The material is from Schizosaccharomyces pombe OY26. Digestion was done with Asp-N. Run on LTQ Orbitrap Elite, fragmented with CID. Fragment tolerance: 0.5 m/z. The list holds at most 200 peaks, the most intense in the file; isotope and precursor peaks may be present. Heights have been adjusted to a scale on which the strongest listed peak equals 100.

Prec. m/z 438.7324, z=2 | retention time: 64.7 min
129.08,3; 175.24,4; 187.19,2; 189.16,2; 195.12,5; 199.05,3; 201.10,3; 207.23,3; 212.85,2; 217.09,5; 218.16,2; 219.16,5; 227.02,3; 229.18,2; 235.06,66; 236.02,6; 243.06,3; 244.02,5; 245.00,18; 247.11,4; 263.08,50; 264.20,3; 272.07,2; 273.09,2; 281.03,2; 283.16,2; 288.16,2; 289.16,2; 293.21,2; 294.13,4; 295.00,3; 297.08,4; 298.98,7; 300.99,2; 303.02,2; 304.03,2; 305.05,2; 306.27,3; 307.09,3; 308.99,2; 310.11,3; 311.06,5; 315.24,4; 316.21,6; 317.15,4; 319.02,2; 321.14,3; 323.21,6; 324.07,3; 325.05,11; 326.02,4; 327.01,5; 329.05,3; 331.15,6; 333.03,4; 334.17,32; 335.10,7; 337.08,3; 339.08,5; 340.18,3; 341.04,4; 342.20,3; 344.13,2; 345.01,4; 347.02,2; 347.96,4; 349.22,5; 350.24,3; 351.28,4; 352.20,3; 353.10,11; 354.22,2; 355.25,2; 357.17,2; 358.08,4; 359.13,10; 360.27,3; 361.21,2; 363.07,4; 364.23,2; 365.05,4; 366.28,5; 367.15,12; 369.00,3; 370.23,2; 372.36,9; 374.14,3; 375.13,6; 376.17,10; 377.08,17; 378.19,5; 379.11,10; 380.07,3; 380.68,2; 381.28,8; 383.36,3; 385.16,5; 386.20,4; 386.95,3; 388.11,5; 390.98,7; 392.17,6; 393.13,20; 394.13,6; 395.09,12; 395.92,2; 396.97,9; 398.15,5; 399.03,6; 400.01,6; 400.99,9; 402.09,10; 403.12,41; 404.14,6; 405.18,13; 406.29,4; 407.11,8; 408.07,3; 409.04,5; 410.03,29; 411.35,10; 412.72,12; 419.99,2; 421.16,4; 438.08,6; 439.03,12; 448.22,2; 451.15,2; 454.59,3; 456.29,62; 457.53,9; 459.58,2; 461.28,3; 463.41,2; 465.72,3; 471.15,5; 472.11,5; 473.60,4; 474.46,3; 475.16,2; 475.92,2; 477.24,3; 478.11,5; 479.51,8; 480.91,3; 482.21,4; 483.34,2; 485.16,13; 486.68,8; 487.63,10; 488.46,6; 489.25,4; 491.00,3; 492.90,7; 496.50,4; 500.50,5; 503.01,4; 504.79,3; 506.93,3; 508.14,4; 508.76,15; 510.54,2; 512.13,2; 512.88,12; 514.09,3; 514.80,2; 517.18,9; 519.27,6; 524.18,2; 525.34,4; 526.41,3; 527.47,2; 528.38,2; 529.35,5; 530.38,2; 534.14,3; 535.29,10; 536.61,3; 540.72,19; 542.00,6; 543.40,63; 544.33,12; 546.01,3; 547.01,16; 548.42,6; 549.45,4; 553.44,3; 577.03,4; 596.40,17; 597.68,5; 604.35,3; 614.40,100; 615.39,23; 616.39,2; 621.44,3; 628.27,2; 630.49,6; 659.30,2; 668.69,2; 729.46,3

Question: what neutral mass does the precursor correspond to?
The expression (m/z − 1.00728) × 2 evaluates to 875.450 Da.

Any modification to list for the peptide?
The answer is no.

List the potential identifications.
DFASPALR, 99%

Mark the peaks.
235.06 a2; 263.08 b2; 316.21 b3-H2O; 334.17 b3; 359.13 y3; 360.27 y3 13C; 403.12 b4-H2O; 404.14 b4-H2O 13C; 421.16 b4; 456.29 y4; 543.40 y5; 544.33 y5 13C; 596.40 y6-H2O; 614.40 y6; 615.39 y6 13C